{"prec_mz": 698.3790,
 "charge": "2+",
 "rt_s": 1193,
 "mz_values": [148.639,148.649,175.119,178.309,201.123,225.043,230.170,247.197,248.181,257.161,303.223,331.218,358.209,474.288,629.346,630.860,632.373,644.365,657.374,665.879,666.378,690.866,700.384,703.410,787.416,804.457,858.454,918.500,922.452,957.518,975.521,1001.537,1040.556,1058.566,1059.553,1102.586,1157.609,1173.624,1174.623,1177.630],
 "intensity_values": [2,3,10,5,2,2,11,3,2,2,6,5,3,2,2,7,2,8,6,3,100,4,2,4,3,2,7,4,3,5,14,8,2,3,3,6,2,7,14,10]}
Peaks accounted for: 175.119: y1 +R | 632.373: y6 | 703.410: y7 +A | 804.457: y8 +T | 918.500: y9 +N | 331.218: b1 +[+229.1629]-T | 922.452: b7 | 257.161: y2-17 | 358.209: y3-17 | 1001.537: y10-64 | 629.346: b4-64 | 700.384: b5-64 | 787.416: b6-64 | 858.454: b7-64 | 957.518: b8-64 | 1058.566: b9-64 | 303.223: a1 | 666.378: parent-64^2 | 230.170: cleaved tag
Candidates:
* [+229.1629]-TM[+15.9949]NTASAVTVR (95%)
Mass error: +3.1 ppm
Intensity explained: 63%
Peptide ends: one end was not made by the enzyme
Order not fixed by the main ion series: S6-A7, V8-V10

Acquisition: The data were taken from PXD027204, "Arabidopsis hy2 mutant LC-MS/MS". The material is from Arabidopsis thaliana. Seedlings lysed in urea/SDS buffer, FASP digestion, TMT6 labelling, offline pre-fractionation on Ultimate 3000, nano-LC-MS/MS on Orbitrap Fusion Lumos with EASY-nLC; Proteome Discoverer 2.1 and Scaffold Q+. The sample: strain: Col-4; material: seedlings; genotype: wild type; medium: half-strength Murashige and Skoog, 1% sucrose, agar; fraction: 5. Proteins were digested with trypsin. Tandem mass spectra were obtained on Orbitrap Fusion Lumos by means of HCD fragmentation.